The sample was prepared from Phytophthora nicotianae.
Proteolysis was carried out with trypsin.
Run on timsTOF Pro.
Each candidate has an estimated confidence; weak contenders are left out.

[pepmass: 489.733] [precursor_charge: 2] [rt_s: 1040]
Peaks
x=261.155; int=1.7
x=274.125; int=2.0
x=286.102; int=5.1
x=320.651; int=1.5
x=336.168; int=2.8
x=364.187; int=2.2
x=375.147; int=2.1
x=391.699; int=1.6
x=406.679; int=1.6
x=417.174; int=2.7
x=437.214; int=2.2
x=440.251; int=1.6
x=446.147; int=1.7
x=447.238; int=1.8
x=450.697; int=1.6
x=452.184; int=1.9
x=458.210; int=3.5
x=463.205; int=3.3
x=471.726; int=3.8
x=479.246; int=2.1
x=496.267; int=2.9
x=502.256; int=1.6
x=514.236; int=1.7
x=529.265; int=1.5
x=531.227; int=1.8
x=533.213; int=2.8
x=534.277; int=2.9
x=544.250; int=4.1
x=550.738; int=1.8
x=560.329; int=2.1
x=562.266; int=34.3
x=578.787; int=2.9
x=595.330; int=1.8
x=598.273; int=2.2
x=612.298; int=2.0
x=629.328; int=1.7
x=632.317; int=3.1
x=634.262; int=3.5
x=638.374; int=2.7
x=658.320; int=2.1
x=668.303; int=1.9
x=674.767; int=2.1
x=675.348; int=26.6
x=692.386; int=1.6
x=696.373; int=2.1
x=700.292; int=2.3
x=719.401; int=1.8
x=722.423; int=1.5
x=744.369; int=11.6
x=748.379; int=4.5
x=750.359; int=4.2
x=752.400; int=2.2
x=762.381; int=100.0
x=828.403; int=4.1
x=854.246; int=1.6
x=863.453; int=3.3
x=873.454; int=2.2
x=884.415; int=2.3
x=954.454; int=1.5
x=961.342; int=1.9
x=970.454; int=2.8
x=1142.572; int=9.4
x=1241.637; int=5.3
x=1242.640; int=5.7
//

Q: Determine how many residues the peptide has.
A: A total of 8 residues.

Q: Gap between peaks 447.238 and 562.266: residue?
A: Gap 115.028: aspartate (D), residue mass 115.027.

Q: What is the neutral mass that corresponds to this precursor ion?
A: Take the m/z, subtract 1.00728, multiply what remains by 2, and you get 977.451 Da.

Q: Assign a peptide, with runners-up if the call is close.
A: DTSLDWNK (prob. 99%)

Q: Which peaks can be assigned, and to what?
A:
261.155 y2
286.102 b3-H2O
447.238 y3
544.250 y4-H2O
562.266 y4
658.320 y5-NH3
675.348 y5
700.292 b6-H2O
744.369 y6-H2O
762.381 y6

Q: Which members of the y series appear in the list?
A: y2, y3, y4, y5 and y6.

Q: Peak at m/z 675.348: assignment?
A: The m/z 675.348 peak is y5, meaning the last 5 residues (LDWNK), charge 1+.

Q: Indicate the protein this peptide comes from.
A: TRAF3-interacting protein 1 (L917_04070, W2LQQ0), residues 120 to 127 (not unique: other genes encoding it, 2).